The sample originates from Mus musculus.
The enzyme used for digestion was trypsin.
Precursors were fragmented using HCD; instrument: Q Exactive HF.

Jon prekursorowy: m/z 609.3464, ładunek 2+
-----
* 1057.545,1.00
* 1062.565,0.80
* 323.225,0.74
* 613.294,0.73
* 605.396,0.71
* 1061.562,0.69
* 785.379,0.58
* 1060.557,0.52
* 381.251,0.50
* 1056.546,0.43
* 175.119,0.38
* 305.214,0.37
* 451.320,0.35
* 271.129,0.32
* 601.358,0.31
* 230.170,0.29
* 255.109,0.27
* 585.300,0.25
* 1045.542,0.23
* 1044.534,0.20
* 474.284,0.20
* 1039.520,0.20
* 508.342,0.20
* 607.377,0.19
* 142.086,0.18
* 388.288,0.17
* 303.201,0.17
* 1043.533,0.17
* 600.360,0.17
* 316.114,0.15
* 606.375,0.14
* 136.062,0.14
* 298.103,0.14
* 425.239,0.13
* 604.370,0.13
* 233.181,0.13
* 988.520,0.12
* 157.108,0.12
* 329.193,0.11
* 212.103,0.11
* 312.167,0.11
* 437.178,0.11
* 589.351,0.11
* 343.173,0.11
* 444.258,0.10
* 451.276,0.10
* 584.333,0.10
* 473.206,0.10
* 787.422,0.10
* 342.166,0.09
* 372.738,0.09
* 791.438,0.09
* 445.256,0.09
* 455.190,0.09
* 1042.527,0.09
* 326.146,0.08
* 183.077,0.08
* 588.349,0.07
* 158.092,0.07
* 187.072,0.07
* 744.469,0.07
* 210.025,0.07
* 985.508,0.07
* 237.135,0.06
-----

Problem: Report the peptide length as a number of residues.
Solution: Length: 8 residues.

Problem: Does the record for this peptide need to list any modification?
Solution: Yes, it carries acetylation on the N-terminus and a TMTpro tag on K8.

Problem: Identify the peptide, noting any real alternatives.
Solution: [+42.0106]-VEADRPGK[+304.2071] (very high)

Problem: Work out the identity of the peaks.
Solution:
y1	451.320
y2	508.342
y3	605.396
y4(2+)	381.251
y6(2+)	474.284
b1	142.086
b2	271.129
b3	342.166
b5	613.294
y4-17	744.469
y4-17(2+)	372.738
a5	585.300
int EAD-18	298.103
int EAD	316.114
int ADR	343.173
whole tag	305.214

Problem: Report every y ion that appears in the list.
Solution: y1, y2, y3, y4 and y6.

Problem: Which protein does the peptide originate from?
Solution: RNA-binding motif protein, X chromosome (Rbmx, Q9WV02), residues 2 to 9 (not unique: other genes encoding it, 2).

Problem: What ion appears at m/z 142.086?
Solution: It is b1 at m/z 142.086: the first residue (V), charge 1+.

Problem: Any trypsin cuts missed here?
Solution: None.